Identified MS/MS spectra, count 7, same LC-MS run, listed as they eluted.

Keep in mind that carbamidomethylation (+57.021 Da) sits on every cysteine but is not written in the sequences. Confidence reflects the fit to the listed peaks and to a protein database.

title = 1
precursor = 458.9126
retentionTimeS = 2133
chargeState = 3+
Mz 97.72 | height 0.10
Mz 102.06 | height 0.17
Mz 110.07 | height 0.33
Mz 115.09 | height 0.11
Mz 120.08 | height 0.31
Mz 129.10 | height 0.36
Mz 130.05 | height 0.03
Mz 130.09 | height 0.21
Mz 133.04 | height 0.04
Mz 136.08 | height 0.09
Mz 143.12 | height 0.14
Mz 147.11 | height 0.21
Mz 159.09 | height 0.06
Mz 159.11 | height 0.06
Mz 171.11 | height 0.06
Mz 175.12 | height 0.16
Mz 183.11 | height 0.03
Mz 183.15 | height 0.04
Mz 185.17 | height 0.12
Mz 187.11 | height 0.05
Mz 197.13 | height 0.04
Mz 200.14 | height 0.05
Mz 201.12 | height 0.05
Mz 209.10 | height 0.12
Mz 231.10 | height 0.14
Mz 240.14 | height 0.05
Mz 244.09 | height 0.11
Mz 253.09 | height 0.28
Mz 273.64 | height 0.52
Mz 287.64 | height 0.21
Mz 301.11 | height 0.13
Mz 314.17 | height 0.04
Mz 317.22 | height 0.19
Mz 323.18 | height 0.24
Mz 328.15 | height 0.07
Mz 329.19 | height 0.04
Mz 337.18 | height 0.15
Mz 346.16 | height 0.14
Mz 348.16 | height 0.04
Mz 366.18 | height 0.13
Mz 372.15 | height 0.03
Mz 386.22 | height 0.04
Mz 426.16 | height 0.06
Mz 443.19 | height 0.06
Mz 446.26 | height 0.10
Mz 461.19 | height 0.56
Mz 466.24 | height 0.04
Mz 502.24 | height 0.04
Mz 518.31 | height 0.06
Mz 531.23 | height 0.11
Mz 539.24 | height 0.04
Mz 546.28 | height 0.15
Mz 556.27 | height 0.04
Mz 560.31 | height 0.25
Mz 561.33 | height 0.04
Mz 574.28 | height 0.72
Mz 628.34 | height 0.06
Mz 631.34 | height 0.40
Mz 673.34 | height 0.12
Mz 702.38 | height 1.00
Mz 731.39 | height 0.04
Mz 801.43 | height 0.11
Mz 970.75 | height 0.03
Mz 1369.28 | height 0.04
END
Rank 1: AHHDLVAANEGIK
Estimated probability: 0.99
Competing matches: none found
PTMs: none; Mass error: +7.9 ppm; From protein: Glutathione transferase (NEMVEDRAFT_v1g179696, A7RMA1); Species: Nematostella vectensis; Measured neutral mass: 1373.716 Da
Assigned peaks: 702.38 y7, 574.28 b5, 461.19 b4, 631.34 y6, 129.10 y1-H2O, 110.07 Imm-H, 253.09 int(HD), 560.31 y5, 147.11 y1, 287.64 b5++, 130.09 y1-NH3, 317.22 y3, 102.06 Imm-E, 546.28 a5, 337.18 b6++, 143.12 int(VA-CO), 231.10 b4++, 346.16 b3, 366.18 int(HDL), 301.11 int(NEG), 209.10 b2, 673.34 b6, 244.09 int(NE), 446.26 y4, 328.15 b3-H2O, 159.11 y3++, 171.11 int(VA)

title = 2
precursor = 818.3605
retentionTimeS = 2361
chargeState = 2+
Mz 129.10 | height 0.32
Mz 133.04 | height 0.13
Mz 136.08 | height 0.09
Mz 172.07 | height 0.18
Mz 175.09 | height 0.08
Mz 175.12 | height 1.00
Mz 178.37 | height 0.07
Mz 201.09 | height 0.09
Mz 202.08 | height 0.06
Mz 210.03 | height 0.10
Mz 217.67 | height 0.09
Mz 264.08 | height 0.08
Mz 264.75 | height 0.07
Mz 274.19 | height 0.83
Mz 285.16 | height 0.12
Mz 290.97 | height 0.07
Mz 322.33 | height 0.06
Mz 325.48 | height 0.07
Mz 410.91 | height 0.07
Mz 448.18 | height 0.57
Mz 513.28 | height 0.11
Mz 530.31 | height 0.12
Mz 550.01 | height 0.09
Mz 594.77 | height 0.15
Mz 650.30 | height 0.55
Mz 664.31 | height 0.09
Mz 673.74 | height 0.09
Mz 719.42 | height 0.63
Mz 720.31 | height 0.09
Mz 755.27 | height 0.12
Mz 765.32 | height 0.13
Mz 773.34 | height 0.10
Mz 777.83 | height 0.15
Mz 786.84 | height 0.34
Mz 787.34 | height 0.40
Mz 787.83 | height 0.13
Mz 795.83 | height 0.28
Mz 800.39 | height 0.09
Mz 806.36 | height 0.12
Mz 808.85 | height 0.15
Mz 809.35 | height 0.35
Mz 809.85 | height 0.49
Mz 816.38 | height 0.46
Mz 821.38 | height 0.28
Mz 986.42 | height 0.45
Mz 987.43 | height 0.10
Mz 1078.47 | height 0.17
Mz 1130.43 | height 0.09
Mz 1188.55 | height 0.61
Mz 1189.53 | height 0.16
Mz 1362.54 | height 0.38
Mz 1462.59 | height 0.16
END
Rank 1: CMRPPQTDCSEVR
Estimated probability: 0.90
Competing matches: none found
PTMs: only the fixed ones; Mass error: +6.2 ppm; From protein: Kazal-like domain-containing protein (NEMVEDRAFT_v1g205537, A7S1Y8); Species: Nematostella vectensis; Measured neutral mass: 1634.706 Da
Assigned peaks: 175.12 y1, 274.19 y2, 448.18 b3, 650.30 y5, 809.85 parent-NH3++, 986.42 b8, 1362.54 b11, 809.35 parent-H2O++, 594.77 y10++, 765.32 y6, 133.04 a1, 664.31 y11-NH3++, 264.08 a2

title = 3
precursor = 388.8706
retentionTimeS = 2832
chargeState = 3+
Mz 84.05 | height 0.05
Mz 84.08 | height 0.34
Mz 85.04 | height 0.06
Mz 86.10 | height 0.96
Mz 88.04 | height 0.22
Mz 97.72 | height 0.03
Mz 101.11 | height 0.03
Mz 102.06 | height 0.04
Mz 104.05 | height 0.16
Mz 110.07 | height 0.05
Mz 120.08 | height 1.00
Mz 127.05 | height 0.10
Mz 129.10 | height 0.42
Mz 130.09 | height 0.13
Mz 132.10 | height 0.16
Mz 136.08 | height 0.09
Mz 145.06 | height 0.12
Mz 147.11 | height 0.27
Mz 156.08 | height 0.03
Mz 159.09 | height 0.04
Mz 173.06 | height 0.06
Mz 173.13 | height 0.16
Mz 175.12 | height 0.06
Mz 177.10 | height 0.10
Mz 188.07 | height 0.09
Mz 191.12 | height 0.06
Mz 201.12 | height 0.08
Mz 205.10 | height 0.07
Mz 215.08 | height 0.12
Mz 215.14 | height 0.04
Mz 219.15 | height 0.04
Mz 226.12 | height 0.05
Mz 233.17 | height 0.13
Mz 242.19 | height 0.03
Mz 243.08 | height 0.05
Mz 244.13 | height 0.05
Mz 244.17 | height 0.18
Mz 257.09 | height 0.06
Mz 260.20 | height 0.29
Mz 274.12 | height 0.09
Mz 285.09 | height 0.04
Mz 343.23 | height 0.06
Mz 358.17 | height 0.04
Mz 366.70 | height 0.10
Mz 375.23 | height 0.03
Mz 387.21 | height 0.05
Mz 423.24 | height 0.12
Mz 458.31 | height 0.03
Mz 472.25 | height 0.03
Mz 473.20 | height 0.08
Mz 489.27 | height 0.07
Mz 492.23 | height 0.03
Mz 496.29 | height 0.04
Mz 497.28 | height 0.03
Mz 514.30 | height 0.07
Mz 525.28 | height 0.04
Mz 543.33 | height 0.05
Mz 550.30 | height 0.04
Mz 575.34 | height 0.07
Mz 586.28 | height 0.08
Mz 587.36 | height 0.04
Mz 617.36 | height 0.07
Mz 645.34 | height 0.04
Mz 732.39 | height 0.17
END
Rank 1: DGFIDKNDLK
Estimated probability: 0.99
Competing matches: none found
PTMs: none; Mass error: +6.6 ppm; From protein: EF-hand domain-containing protein (NEMVEDRAFT_v1g184228, A7S0P5); Species: Nematostella vectensis; Measured neutral mass: 1163.590 Da
Assigned peaks: 120.08 Imm-F, 86.10 Imm-L/I, 129.10 y1-H2O, 84.08 Imm-K-NH3, 260.20 y2, 147.11 y1, 88.04 a1, 732.39 y6, 130.09 y1-NH3, 423.24 y7++, 145.06 a2, 366.70 y6++, 177.10 int(GF-CO), 473.20 int(DKND), 205.10 int(GF), 617.36 y5, 489.27 y4, 173.06 b2, 244.13 int(DK), 358.17 int(DKN), 525.28 y9++, 242.19 y2-H2O, 101.11 Imm-K, 375.23 y3

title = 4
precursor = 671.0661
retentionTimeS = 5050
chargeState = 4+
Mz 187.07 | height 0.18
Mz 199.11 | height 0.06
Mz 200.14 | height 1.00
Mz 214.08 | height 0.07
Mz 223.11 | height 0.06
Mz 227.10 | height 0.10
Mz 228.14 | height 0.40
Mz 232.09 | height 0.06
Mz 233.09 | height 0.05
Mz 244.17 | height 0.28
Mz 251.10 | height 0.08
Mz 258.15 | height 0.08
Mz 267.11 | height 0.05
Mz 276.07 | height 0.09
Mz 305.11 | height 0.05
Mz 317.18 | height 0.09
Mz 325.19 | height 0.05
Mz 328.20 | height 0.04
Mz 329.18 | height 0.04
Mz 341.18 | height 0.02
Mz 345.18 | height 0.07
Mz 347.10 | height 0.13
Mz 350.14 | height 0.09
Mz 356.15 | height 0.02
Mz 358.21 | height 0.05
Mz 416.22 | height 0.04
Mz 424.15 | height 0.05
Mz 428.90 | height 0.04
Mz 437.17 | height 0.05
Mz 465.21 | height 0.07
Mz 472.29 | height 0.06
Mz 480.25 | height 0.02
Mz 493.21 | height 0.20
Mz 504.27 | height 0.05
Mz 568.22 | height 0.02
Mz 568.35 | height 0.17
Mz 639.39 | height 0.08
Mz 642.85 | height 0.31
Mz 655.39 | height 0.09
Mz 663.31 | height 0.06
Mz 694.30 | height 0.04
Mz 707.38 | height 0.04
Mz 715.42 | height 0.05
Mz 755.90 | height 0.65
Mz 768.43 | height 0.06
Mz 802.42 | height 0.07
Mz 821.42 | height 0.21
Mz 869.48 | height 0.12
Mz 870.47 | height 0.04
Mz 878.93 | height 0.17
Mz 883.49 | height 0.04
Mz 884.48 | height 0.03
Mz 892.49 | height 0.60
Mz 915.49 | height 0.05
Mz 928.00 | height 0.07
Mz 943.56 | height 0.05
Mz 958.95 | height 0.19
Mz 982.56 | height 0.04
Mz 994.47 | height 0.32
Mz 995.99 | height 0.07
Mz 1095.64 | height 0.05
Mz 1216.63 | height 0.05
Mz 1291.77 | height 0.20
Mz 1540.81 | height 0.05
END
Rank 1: DAYSSGIACDMPEPEDKEELIRR
Estimated probability: 0.99
Competing matches: none found
PTMs: only the fixed ones; Mass error: +9.1 ppm; From protein: Malic enzyme (NEMVEDRAFT_v1g173675, A7SRZ0); Species: Nematostella vectensis; Measured neutral mass: 2680.235 Da
Assigned peaks: 755.90 y12++, 994.47 y16++, 642.85 y10++, 821.42 y13++, 958.95 y15++, 187.07 b2, 878.93 y14++, 347.10 int(ACD), 350.14 b3, 258.15 int(SGI), 214.08 int(SSG-H2O), 345.18 int(SSGI), 472.29 y7++, 232.09 int(SSG), 663.31 y16+++, 943.56 y7, 504.27 y12+++, 437.17 b4, 707.38 y11++, 428.90 y10+++, 694.30 b7, 329.18 int(SGIA), 356.15 int(EPE), 568.22 int(PEPED)

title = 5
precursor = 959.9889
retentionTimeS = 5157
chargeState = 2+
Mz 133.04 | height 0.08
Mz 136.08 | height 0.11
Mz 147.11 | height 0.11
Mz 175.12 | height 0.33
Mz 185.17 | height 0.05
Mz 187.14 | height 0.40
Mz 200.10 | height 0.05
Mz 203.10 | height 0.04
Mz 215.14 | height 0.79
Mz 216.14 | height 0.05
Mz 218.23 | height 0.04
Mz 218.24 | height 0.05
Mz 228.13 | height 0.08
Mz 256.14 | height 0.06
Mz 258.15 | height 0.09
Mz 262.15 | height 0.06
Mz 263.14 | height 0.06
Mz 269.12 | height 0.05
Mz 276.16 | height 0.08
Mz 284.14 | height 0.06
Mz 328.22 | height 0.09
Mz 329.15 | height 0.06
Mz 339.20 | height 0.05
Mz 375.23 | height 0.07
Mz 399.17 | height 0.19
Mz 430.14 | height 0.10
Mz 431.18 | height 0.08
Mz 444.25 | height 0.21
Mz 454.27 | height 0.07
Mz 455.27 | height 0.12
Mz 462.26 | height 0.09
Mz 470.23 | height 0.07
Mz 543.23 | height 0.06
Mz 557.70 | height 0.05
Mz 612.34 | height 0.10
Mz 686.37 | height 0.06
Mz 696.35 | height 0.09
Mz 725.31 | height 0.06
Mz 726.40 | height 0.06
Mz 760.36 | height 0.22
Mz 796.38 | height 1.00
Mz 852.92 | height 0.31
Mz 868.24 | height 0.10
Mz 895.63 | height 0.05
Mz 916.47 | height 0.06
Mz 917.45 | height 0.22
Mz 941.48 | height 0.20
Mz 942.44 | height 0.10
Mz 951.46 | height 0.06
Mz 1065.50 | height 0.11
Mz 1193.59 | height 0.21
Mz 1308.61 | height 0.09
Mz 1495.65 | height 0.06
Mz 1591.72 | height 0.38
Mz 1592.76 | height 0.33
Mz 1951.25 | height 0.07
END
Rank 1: TILPWDKDTVCQSVEK
Estimated probability: 0.99
Competing matches: none found
PTMs: only the fixed ones; Mass error: +6.6 ppm; From protein: 3-methyl-2-oxobutanoate dehydrogenase (2-methylpropanoyl-transferring) (NEMVEDRAFT_v1g222088, A7T476); Species: Nematostella vectensis; Measured neutral mass: 1917.963 Da
Assigned peaks: 796.38 y13++, 215.14 b2, 187.14 a2, 852.92 y14++, 1193.59 y10, 444.25 y4-H2O, 399.17 int(PWD), 147.11 y1, 1065.50 y9, 328.22 b3, 462.26 y4, 258.15 y2-H2O, 1308.61 y11, 276.16 y2, 133.04 Imm-C(cam), 375.23 y3, 256.14 int(PW-CO), 951.46 parent-NH3++, 284.14 int(PW)

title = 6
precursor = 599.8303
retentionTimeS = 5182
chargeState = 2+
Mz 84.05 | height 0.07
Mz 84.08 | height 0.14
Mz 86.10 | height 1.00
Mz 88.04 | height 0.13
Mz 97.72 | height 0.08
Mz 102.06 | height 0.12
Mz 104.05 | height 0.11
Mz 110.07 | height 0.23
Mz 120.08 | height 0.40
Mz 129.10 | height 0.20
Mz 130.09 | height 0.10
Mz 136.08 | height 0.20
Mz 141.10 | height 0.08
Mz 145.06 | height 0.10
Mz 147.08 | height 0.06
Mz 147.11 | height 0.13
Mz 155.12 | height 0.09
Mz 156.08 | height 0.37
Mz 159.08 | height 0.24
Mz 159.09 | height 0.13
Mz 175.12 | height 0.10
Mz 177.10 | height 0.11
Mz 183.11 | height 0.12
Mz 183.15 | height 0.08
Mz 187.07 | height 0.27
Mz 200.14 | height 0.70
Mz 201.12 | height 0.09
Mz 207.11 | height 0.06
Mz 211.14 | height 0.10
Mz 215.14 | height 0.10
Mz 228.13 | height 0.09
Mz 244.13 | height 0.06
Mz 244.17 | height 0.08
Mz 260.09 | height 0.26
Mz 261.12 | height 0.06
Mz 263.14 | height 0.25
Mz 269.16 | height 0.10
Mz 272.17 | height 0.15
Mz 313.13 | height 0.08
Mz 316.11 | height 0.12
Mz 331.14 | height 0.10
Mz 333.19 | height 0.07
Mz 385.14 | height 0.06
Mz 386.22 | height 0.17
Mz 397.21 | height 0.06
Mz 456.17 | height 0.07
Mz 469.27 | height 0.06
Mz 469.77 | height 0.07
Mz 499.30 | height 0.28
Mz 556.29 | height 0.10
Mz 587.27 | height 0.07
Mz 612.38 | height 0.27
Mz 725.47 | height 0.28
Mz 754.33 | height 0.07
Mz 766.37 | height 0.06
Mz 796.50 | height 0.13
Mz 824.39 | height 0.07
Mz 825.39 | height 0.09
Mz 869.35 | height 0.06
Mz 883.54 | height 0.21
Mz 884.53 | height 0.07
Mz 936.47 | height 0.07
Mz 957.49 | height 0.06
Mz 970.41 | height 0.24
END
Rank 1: DAESALLINPR
Estimated probability: 0.99
Competing matches: none found
PTMs: none; Mass error: +8.9 ppm; From protein: C2 domain-containing protein (NEMVEDRAFT_v1g223574, A7T7Y4); Species: Nematostella vectensis; Measured neutral mass: 1197.646 Da
Assigned peaks: 86.10 Imm-L/I, 499.30 y4, 725.47 y6, 187.07 b2, 612.38 y5, 159.08 a2, 883.54 y8, 386.22 y3, 272.17 y2, 88.04 a1, 796.50 y7, 102.06 Imm-E, 316.11 b3, 175.12 y1, 84.05 Imm-E-H2O, 456.17 b5-H2O, 587.27 b6, 385.14 b4-H2O

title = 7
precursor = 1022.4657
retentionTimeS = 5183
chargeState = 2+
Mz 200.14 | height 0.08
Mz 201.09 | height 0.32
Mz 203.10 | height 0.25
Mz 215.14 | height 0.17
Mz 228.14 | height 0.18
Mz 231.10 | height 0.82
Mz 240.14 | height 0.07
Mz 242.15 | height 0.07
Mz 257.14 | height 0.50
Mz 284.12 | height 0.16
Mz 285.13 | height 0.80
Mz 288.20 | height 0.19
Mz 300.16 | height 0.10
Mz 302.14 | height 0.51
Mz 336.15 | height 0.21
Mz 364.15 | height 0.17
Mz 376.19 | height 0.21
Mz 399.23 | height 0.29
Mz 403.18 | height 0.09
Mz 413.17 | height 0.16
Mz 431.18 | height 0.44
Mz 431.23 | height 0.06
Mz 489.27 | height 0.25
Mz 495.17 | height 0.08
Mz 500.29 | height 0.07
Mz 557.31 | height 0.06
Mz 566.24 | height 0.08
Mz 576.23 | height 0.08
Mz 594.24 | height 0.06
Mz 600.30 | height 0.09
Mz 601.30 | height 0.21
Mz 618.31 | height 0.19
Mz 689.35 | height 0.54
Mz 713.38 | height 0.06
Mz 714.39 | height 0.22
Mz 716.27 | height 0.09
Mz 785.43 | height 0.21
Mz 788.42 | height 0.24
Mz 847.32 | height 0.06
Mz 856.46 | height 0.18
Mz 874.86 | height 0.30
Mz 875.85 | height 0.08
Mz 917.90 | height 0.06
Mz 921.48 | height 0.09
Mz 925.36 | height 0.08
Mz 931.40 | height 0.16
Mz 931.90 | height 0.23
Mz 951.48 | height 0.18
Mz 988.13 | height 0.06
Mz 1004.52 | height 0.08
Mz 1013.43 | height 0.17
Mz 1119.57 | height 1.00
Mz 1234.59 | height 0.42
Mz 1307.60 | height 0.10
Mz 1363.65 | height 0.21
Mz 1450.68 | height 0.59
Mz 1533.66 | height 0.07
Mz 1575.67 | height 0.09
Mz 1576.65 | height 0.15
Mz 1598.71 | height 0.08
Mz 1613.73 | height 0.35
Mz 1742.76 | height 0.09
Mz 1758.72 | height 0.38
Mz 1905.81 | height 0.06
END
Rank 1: TEAEYSEDPAYVAELNDK
Estimated probability: 0.99
Competing matches: none found
PTMs: none; Mass error: +10.4 ppm; From protein: Vinculin (NEMVEDRAFT_v1g245872, A7SKI3); Species: Nematostella vectensis; Measured neutral mass: 2042.917 Da
Assigned peaks: 1119.57 y10, 231.10 b2, 1450.68 y13, 689.35 y6, 302.14 b3, 431.18 b4, 1234.59 y11, 1613.73 y14, 201.09 int(EA), 489.27 y4, 203.10 a2, 788.42 y7, 1363.65 y12, 376.19 y3, 618.31 y5, 951.48 y8, 228.14 int(LN), 364.15 int(AEY), 284.12 b3-H2O, 413.17 b4-H2O, 300.16 int(VAE), 1742.76 y15, 600.30 y5-H2O, 403.18 a4, 566.24 a5, 576.23 b5-H2O, 925.36 b8, 1004.52 y9-H2O, 495.17 int(YSED), 200.14 int(LN-CO), 594.24 b5, 431.23 int(PAYV)

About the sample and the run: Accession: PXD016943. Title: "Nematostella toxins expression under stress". The material is from Nematostella vectensis. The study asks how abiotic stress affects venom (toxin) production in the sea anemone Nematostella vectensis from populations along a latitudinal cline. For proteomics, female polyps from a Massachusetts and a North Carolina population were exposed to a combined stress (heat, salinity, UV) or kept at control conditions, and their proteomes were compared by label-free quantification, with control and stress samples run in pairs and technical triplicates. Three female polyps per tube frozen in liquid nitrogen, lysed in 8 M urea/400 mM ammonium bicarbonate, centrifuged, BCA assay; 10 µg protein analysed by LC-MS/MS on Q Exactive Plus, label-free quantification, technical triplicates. Conditions of this sample: material: whole polyps (3 females pooled); strain: North Carolina population; treatment: control (20 °C, normal conditions). The protease used was trypsin. Fragmentation by HCD.